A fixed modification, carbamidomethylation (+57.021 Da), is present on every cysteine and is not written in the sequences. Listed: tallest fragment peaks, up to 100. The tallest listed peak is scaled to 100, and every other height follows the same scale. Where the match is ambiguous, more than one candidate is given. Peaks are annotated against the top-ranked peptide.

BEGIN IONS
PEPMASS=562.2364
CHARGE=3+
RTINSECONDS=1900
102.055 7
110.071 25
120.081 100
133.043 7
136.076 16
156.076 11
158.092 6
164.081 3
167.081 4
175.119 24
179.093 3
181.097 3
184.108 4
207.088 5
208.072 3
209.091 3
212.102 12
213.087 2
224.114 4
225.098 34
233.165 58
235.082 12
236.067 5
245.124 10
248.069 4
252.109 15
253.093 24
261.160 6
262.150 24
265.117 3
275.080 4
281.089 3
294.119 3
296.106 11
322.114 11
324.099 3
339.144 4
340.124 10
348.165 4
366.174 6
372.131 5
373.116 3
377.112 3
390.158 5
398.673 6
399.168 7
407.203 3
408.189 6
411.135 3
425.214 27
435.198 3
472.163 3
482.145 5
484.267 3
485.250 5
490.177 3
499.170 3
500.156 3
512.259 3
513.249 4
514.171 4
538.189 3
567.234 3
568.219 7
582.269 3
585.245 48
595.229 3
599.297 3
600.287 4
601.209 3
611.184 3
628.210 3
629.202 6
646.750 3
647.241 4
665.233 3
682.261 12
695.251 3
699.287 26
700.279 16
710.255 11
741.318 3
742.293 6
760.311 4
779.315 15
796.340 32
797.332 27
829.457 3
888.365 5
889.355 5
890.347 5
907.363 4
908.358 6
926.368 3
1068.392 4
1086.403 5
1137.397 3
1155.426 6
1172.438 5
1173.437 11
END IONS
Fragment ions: 102.055 Imm-E; 110.071 Imm-H; 120.081 Imm-F; 133.043 Imm-C(cam); 136.076 Imm-Y; 158.092 y1-NH3; 175.119 y1; 184.108 int PN-CO; 207.088 int HS-H2O; 212.102 int PN; 225.098 int HS; 233.165 a2; 245.124 y2-NH3; 248.069 int SC; 253.093 int N(deam)H; 261.160 b2; 262.150 y2; 275.080 int NC; 296.106 int CY-CO; 322.114 int N(deam)HS-H2O; 324.099 int CY; 340.124 int N(deam)HS; 366.174 int IN(deam)H; 372.131 int PNC; 377.112 int SCE; 390.158 y6-NH3²⁺; 398.673 y6²⁺; 407.203 y3-H2O; 408.189 y3-NH3; 411.135 int CYS; 425.214 y3; 485.250 a4; 500.156 int N(deam)HSC; 513.249 b4; 514.171 int HSCE; 567.234 y4-H2O; 568.219 y4-NH3; 582.269 b5-H2O; 585.245 y4; 682.261 y5-NH3; 699.287 y5; 742.293 b6-H2O; 760.311 b6; 779.315 y6-NH3; 796.340 y6; 889.355 b7; 908.358 y7-NH3; 1068.392 y8-NH3; 1155.426 y9-NH3; 1172.438 y9
Top candidate: FIN(deam)HSCEPNCYSR
Match confidence: 45%
Alternatives: FINHSCEPN(deam)CYSR 35%; FINHSCEPNCYSR picked at isotope +1 5%
Protein: Histone-lysine N-methyltransferase 2A (KMT2A, Q03164)
Residues: 3904-3916
Organism: Homo sapiens
Observed mass: 1683.687 Da

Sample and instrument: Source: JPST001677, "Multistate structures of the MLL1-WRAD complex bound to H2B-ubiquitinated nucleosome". Source species: Homo sapiens. Sample conditions: material: reconstituted MLL1-WRAD complex bound to H2B-ubiquitinated nucleosome; treatment: BS3 crosslinking. Proteins were proteolysed with trypsin. Instrument of acquisition: LTQ Orbitrap Elite.